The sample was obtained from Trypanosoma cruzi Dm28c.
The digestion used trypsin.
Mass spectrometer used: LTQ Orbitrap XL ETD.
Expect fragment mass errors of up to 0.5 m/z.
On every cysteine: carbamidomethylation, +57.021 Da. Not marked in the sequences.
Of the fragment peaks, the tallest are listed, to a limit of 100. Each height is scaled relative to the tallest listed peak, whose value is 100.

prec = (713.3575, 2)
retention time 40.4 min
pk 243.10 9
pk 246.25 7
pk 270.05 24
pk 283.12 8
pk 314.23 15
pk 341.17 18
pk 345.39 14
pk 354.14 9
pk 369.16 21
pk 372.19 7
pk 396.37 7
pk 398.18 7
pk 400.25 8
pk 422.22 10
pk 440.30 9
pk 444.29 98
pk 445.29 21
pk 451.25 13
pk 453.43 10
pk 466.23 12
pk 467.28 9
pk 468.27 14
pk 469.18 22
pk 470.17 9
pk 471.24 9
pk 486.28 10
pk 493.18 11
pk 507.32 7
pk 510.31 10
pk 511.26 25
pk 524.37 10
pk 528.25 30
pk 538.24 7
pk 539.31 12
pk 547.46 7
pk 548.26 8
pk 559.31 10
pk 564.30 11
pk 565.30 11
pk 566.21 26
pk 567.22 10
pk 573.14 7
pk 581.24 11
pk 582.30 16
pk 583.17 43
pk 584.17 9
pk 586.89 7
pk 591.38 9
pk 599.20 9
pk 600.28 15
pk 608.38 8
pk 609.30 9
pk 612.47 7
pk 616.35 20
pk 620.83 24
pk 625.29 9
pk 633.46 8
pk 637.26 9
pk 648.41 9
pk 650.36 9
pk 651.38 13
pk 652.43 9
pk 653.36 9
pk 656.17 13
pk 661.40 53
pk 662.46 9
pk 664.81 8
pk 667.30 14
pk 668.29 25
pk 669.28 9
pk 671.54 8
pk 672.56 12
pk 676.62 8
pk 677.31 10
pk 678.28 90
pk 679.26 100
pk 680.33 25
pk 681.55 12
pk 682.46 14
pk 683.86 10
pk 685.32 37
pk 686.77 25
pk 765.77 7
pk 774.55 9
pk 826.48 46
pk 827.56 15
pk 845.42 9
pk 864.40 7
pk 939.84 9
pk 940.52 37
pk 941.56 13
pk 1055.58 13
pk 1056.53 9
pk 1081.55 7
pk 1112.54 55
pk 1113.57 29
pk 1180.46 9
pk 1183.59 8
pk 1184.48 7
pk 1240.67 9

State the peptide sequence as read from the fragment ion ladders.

At charge 2+, a precursor m/z of 713.3575 gives a neutral mass of 1424.700 Da.

The y ladder begins at 19.018 (water plus a proton) and is read from the C-terminus:
y2 246.25: +227.23 = possibly A + R, or K/Q + V, or L/I + N
y4 444.29: +198.04 = possibly P + T, or V + V
y5 559.31: +115.02 = D
y6 616.35: +57.04 = G
y8 826.48: +210.13 = possibly L/I + P
y9 940.52: +114.04 = N
y10 1055.58: +115.06 = D
y11 1112.54: +56.96 = G
y12 1183.59: +71.05 = A
y13 1240.67: +57.08 = G
MH+ exceeds the last y ion by 185.04, corresponding to possibly A + N, or G + K/Q

b series | from N-terminus | start H+ (1.007):
b? 243.10: +242.09 = possibly E + L/I, or K/Q + N
b? 314.23: +71.13 = A
b? 486.28: +172.05 = possibly A + T, or D + G
b? 600.28: +114.00 = N
b? 1081.55: +481.27 = residues not identified by this step
b? 1180.46: +98.91 = V
Delta (MH+ - H2O - last b): 227.24 = possibly A + R, or K/Q + V, or L/I + N

Between the cleavages of b 1081.55 and y 444.29, by the precursor mass: 99.13 = V

Combined: [gap 185.04]GAGDN[gap 210.13]GDVV[gap 227.23]. These steps give only the mass of each gap.

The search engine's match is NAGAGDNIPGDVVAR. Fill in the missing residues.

- NA: calculated 185.080, observed 185.04
- IP: calculated 210.137, observed 210.13
- AR: calculated 227.138, observed 227.23
Peptide mass: 1424.701 Da (calculated).

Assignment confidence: strong, 85%
Not ruled out: NAGAGDNPIGDVVAR (very weak, 15%)
Peaks accounted for (first sequence):
b3 243.10
y2 246.25
b4 314.23
b5-NH3 354.14
y4 444.29
y4 M+1 445.29
b6-H2O 468.27
b6-NH3 469.18
b6-NH3 M+1 470.17
b6 486.28
y10²⁺ 528.25
y5 559.31
b7-H2O 582.30
b7-NH3 583.17
b7-NH3 M+1 584.17
b7 600.28
y6 616.35
y13²⁺ 620.83
y8 826.48
y8 M+1 827.56
y9 940.52
y9 M+1 941.56
y10 1055.58
y10 M+1 1056.53
b12 1081.55
y11 1112.54
y11 M+1 1113.57
b13 1180.46
y12 1183.59
y12 M+1 1184.48
y13 1240.67